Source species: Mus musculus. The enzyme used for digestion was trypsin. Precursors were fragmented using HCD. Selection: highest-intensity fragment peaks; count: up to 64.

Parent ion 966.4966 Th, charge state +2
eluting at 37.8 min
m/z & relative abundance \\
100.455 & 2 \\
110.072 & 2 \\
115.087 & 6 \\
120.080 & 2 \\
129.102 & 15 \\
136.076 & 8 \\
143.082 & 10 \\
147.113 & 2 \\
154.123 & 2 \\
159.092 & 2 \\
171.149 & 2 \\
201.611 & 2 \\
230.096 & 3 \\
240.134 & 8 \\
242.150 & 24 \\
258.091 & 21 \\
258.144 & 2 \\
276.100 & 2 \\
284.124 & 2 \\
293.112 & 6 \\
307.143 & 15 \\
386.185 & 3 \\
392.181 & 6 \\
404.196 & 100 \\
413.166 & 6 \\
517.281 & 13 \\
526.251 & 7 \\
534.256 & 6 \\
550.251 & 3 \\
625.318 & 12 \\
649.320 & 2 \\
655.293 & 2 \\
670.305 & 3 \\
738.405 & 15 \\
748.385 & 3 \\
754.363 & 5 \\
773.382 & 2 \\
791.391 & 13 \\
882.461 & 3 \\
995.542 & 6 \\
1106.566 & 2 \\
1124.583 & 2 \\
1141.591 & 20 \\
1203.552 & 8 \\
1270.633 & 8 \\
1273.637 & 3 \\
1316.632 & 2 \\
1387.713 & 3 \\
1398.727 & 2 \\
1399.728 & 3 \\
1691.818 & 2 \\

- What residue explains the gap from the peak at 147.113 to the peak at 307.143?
  The interval measures 160.030 and matches cysteine (C) with carbamidomethylation, residue mass 160.031.

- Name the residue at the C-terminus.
  The residue is lysine (K).

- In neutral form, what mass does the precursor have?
  Taking the proton mass 1.00728 off the m/z and then multiplying by 2 gives 1930.979 Da.

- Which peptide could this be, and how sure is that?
  - [Carbamyl]-VVYEKEPGEELVIPC[Carbamidomethyl]K, 90%

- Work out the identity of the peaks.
  115.09 [a1+] | 129.10 [y1-H2O+] | 136.08 [imm(Y)] | 143.08 [b1+] | 147.11 [y1+] | 230.10 [int. PC[Carbamidomethyl]-CO] | 240.13 [int. EK-H2O] | 242.15 [b2+] | 258.09 [int. PC[Carbamidomethyl]] | 258.14 [int. EK] | 284.12 [int. EPG] | 293.11 [int. YE] | 307.14 [y2+] | 386.19 [y3-H2O+] | 392.18 [int. VYE] | 404.20 [y3+] | 413.17 [int. EPGE] | 517.28 [y4+] | 526.25 [int. PGEEL] | 534.26 [b4+] | 550.25 [int. YEKE] | 625.32 [int. PGEELV] | 773.38 [b6-H2O+] | 791.39 [b6+] | 1141.59 [y10+] | 1203.55 [b10+] | 1270.63 [y11+] | 1316.63 [b11+] | 1398.73 [y12+] | 1399.73 [y12+ iso1]

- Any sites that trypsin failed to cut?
  1: after K5.

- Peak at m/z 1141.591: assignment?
  At m/z 1141.591: y10+, corresponding to the last 10 residues (PGEELVIPCK), charge 1+.

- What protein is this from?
  Interleukin-1 receptor accessory protein (Il1rap, Q61730), residues 252 to 267.